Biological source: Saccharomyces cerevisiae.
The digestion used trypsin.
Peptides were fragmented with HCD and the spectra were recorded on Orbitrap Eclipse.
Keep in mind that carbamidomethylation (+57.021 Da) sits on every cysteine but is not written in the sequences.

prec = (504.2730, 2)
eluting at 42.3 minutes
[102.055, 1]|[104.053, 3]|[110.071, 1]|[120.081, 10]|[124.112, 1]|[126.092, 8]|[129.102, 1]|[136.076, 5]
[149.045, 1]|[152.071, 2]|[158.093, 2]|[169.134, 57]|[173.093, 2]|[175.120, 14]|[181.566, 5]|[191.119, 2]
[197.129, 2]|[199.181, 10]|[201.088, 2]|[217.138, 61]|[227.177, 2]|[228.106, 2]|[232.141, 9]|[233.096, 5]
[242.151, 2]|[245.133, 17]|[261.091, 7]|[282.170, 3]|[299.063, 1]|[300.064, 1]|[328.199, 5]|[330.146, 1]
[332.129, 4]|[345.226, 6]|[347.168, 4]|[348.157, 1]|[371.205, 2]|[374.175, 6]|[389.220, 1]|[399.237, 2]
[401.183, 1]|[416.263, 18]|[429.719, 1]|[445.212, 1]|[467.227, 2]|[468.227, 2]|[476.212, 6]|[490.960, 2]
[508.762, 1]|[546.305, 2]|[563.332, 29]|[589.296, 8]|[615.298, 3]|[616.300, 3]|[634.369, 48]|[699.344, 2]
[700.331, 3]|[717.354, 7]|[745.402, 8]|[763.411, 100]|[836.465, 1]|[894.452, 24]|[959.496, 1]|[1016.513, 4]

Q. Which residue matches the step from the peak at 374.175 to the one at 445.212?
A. Gap: 71.037 | Match: alanine (A) | Residue mass: 71.037

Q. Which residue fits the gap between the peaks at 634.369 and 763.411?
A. The match is glutamate (E): gap 129.042, residue mass 129.043.

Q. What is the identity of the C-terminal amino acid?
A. Arginine, R.

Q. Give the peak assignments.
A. 175.120 y1 | 345.226 y2 | 416.263 y3 | 563.332 y4 | 282.170 y4^2+ | 634.369 y5 | 763.411 y6 | 894.452 y7 | 245.133 b2 | 374.175 b3 | 445.212 b4 | 158.093 y1-17 | 328.199 y2-17 | 399.237 y3-17 | 546.305 y4-17 | 745.402 y6-18 | 217.138 a2 | 173.093 int(EA-28) | 201.088 int(EA) | 233.096 int(ME-28) | 242.151 int(AK(+42.01)) | 261.091 int(ME) | 330.146 int(EAF-18) | 332.129 int(MEA) | 348.157 int(EAF) | 389.220 int(FAK(+42.01)) | 102.055 E immonium | 104.053 M immonium | 120.081 F immonium | 126.092 K(ac)-17 immonium

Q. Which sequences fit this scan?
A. LMEAFAK(+42.01)R (prob. 99%)

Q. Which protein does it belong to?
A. Ubiquitin-like protein SMT3 (SMT3, Q12306), residues 48 to 55.

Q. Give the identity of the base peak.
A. That peak, m/z 763.411, is y6: the last 6 residues (EAFAKR), charge 1+.